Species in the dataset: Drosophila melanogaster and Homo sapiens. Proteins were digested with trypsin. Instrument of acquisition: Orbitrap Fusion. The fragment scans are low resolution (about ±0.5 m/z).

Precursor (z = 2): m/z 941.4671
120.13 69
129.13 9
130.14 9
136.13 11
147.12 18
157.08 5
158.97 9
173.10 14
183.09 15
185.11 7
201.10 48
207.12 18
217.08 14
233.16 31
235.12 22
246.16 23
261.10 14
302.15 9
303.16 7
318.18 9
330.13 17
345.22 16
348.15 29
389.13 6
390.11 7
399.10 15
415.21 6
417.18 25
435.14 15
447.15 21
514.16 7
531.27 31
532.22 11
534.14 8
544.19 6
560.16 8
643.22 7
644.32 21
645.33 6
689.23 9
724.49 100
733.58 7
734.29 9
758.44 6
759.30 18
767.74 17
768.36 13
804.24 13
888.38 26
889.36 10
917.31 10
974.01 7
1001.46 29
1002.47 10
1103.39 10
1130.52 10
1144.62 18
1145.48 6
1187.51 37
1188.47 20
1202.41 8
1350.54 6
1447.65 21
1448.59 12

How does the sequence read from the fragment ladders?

The precursor's neutral mass is 1880.920 Da, given m/z 941.4671 and charge 2+.

y-ion series, C-terminus onward, starting at 19.018 (water plus a proton):
y1 147.12: +128.10 = K/Q
y2 246.16: +99.04 = V
y3 345.22: +99.06 = V
y4 531.27: +186.05 = W
y5 644.32: +113.05 = L/I
y6 759.30: +114.98 = D
y7 888.38: +129.08 = E
y8 1001.46: +113.08 = L/I
y9 1130.52: +129.06 = E
y10 1187.51: +56.99 = G
y11 1350.54: +163.03 = Y
y12 1447.65: +97.11 = P
The last y ion falls 434.28 short of MH+, which corresponds to an unresolved gap

b-ion ladder, read starting at the N-terminus, from a single proton (1.007):
b2 201.10: +200.09 = possibly A + E, or L/I + S, or T + V
b3 348.15: +147.05 = F
b4 435.14: +86.99 = S
b5 532.22: +97.08 = P

So far the sequence reads <200.09>FSPYGELEDLWVV(K/Q), with masses in place of the unread parts. L = Leu or Ile.

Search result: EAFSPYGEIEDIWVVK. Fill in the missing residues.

The gap of 200.09 is EA, calculated 200.080.
Calculated mass 1880.920 Da; observed 1880.920 Da.

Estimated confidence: 99%
Fragment ions: 120.13 (F immonium); 129.13 (y1-H2O); 136.13 (Y immonium); 147.12 (y1); 158.97 (W immonium); 173.10 (a2); 183.09 (b2-H2O); 201.10 (b2); 246.16 (y2); 330.13 (b3-H2O); 345.22 (y3); 348.15 (b3); 417.18 (b4-H2O); 435.14 (b4); 514.16 (b5-H2O); 531.27 (y4); 532.22 (b5); 644.32 (y5); 645.33 (y5 isotope); 724.49 (y12^2+); 734.29 (b7-H2O); 759.30 (y6); 768.36 (y13^2+); 888.38 (y7); 889.36 (y7 isotope); 1001.46 (y8); 1002.47 (y8 isotope); 1130.52 (y9); 1187.51 (y10); 1188.47 (y10 isotope); 1350.54 (y11); 1447.65 (y12); 1448.59 (y12 isotope)